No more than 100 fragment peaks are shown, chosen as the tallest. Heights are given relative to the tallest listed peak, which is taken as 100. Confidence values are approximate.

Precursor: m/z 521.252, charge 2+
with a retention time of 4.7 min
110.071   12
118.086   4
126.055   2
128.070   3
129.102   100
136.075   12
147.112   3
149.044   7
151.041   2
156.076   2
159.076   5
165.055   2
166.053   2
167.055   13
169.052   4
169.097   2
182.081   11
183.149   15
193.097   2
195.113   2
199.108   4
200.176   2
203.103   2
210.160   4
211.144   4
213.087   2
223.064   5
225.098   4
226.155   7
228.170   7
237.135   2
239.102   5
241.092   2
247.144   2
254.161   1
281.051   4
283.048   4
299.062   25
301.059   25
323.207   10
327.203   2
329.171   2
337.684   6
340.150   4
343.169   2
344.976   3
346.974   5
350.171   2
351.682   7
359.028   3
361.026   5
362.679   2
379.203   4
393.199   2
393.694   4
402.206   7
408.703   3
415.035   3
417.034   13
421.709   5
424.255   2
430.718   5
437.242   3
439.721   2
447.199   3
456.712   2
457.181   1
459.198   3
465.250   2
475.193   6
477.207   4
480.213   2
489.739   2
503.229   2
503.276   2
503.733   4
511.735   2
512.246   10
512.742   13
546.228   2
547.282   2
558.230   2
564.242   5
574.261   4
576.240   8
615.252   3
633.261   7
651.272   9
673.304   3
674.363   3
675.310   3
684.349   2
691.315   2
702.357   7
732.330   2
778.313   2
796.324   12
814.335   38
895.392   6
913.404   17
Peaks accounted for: 182.08 y1 +Y; 239.10 y2 +G; 340.15 y3 +T; 477.21 y4 +H; 564.24 y5 +S; 651.27 y6 +S; 814.34 y7 +Y; 913.40 y8 +V; 228.17 b2 +KV; 702.36 b6; 351.68 b6++; 402.21 b7++ +T; 430.72 b8++ +G; 459.20 y4-H2O; 546.23 y5-H2O; 633.26 y6-H2O; 796.32 y7-H2O; 895.39 y8-H2O; 210.16 b2-H2O; 211.14 b2-NH3; 547.28 b5-H2O; 684.35 b6-H2O; 343.17 b6-NH3++; 393.20 b7-H2O++; 393.69 b7-NH3++; 421.71 b8-H2O++; 200.18 a2; 674.36 a6; 512.25 prec-H2O++; 512.74 prec-NH3++; 350.17 int VYS; 475.19 int YSSH; 110.07 H immonium; 136.08 Y immonium
Possible sequences:
- KVYSSHTGY 0.99
PTMs: none; Formula: C47H68N12O15; Backbone bonds with an ion: 8 of 8; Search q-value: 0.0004; Species: Homo sapiens; Order taken from the database: none

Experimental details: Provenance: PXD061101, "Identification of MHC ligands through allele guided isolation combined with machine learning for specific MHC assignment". The biological source of the sample is Homo sapiens. Sample details: strain: LP-1; material: cell line MHC class I immunopeptides; extract: 20% acetonitrile C18 elution. The analysis was done without digesting the sample with a protease. Precursors were fragmented using HCD; instrument: Q Exactive.